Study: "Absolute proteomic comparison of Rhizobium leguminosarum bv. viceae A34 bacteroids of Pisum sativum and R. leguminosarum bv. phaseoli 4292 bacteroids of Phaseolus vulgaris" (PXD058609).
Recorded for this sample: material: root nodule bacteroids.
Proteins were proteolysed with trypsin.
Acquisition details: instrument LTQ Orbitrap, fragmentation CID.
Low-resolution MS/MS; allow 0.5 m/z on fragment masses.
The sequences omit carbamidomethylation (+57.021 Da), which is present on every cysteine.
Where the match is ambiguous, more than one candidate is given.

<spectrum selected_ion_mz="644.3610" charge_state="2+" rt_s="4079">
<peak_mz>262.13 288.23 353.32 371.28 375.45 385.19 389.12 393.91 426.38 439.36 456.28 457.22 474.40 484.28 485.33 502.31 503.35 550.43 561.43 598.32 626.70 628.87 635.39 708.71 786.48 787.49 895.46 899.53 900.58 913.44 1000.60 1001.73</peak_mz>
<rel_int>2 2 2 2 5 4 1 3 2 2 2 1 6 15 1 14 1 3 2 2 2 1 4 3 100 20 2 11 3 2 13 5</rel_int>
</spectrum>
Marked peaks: 262.13 y2, 288.23 b3, 371.28 b4-H2O, 375.45 y3, 393.91 y7++, 456.28 y4-H2O, 484.28 b5-H2O, 485.33 b5-H2O isotope, 502.31 b5, 503.35 b5 isotope, 550.43 y10++, 561.43 y5, 635.39 prec-H2O++, 786.48 y7, 787.49 y7 isotope, 895.46 b9-H2O, 899.53 y8, 900.58 y8 isotope, 913.44 b9, 1000.60 y9, 1001.73 y9 isotope
Call: MGVTLPQSVLSR - 99%
Modified residues: none | Molecular formula: C55H98N16O17S | Monoisotopic mass: 1286.7017 Da | Mass error: +4.5 ppm | Bonds covered: 7 of 11 | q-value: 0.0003